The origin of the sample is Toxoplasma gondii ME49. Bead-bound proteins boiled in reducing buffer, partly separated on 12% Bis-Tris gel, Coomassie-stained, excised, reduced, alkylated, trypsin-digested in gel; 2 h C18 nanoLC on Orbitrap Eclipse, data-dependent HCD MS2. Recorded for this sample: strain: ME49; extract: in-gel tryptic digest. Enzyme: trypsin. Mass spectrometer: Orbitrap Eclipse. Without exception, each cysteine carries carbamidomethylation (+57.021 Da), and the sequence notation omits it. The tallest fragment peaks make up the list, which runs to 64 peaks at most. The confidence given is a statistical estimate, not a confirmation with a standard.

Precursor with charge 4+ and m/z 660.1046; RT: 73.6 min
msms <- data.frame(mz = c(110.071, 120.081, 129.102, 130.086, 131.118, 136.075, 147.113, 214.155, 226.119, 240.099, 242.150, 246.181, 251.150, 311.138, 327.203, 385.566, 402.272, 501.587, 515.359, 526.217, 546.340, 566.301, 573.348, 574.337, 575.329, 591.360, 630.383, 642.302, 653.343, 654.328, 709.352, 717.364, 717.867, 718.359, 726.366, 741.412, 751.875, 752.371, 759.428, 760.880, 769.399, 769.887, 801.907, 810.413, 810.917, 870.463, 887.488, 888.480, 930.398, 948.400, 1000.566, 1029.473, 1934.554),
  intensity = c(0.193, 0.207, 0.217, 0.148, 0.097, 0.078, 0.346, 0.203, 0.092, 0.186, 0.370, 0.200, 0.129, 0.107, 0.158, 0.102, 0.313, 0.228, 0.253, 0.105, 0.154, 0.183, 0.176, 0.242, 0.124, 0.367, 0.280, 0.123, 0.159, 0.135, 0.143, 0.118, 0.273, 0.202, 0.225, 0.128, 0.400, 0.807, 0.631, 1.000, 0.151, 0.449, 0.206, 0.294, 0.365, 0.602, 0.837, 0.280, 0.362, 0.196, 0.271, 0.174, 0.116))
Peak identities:
ion	m/z
b14-H2O^2+	760.88
y8	887.49
y7	759.43
y8-NH3	870.46
b14^2+	769.89
b2	242.15
b5	591.36
b15-NH3^2+	810.92
y1	147.11
y4	402.27
b15-H2O^2+	810.41
y6	630.38
b13-NH3^2+	717.87
y9	1000.57
y5	515.36
b5-NH3	574.34
b13^2+	726.37
y1-H2O	129.10
a2	214.16
y2	246.18
Imm-H	110.07
b10-NH3^2+	566.30
b5-H2O	573.35
b12-NH3^2+	653.34
y1-NH3	130.09
int. LH	251.15
y7-H2O	741.41
b13-H2O^2+	717.36
Match: QLVLHPPPHESSESVLQEDLGVVK
Conf.: very high, 99%
Monoisotopic mass: 2636.3810 Da; Mass error: +3.1 ppm; Bonds covered: 12 of 23; Source protein: Transmembrane protein (TGME49_311230, A0A125YPQ0); Position in protein: 4010-4033; Organism: Toxoplasma gondii; Measured neutral mass: 2636.389 Da; Residues whose order the peaks leave open: Q1-L2, V3-H5, P6-E13, G21-V22